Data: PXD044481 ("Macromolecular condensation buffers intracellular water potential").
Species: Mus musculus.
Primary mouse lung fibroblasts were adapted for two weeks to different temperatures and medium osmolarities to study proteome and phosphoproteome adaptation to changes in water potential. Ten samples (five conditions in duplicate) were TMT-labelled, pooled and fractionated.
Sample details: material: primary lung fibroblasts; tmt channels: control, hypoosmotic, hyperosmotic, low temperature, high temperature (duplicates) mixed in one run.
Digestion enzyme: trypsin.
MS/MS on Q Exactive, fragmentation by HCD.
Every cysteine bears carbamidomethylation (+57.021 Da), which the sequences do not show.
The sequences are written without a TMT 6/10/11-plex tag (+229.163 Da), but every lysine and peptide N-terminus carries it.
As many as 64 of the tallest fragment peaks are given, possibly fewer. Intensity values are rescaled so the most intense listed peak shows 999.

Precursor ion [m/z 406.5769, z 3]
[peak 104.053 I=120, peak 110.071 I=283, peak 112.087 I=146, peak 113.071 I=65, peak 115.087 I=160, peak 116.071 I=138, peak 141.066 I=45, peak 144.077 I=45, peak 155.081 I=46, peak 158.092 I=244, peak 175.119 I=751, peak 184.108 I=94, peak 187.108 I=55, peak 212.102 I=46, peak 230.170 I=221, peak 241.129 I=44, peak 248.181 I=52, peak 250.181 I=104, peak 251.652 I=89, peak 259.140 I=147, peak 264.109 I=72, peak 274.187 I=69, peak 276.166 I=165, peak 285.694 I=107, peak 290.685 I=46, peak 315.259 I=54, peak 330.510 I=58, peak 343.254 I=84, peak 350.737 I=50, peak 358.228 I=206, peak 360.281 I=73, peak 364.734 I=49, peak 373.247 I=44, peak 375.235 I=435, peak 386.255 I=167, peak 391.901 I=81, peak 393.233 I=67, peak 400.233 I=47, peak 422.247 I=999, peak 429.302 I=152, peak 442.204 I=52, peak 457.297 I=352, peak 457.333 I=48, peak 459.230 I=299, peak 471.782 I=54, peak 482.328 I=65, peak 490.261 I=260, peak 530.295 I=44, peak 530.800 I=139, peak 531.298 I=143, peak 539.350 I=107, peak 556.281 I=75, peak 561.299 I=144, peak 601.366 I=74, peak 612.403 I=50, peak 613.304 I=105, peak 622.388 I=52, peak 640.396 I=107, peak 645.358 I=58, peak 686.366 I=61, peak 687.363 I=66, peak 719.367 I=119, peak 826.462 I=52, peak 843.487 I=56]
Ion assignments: 175.119 is y1 +R, 276.166 is y2 +T, 375.235 is y3 +V, 490.261 is y4 +D, 561.299 is y5 +A, 719.367 is y7 +GT, 343.254 is b1 +L, 250.181 is b2++ +R, 364.734 is b5++ +GTA, 843.487 is b6 +D, 422.247 is b6++, 471.782 is b7++ +V, 158.092 is y1-NH3, 259.140 is y2-NH3, 482.328 is b2-NH3, 539.350 is b3-NH3, 640.396 is b4-NH3, 826.462 is b6-NH3, 315.259 is a1, 112.087 is imm R-NH3, 230.170 is tag ion
Putative peptide: LRGTADVTR 0.99
Formula: C48[13C]4H93N16[15N]O16; Cleavages seen: 7 of 8; Organism: Mus musculus; Measured neutral mass: 1216.709 Da; Stretches of unproven order: G3-T4